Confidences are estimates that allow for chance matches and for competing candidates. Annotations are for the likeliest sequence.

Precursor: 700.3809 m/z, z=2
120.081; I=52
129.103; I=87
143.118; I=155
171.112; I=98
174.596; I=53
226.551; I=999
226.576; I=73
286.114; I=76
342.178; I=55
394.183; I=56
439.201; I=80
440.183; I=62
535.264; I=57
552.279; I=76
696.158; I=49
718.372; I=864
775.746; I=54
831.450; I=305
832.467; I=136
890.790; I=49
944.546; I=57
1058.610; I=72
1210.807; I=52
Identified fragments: {"y8": 718.37, "y9": 831.45, "y10": 944.55, "b2": 171.11, "b4": 342.18, "y1-H2O": 129.10, "b5-NH3": 439.20, "b6-NH3": 552.28, "a2": 143.12, "internal GNN": 286.11}
ID: AVGNNIIPSSTGAAK
Probability: 0.90
Modifications: none | Mass error: +0.4 ppm | Matched intensity: 51% | Cleavages seen: 5 of 14 | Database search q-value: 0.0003

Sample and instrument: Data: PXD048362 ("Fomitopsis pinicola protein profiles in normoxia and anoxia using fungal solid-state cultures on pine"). The sample material stems from Fomitopsis pinicola. The enzyme used for digestion was trypsin. Instrument: Orbitrap Exploris 480.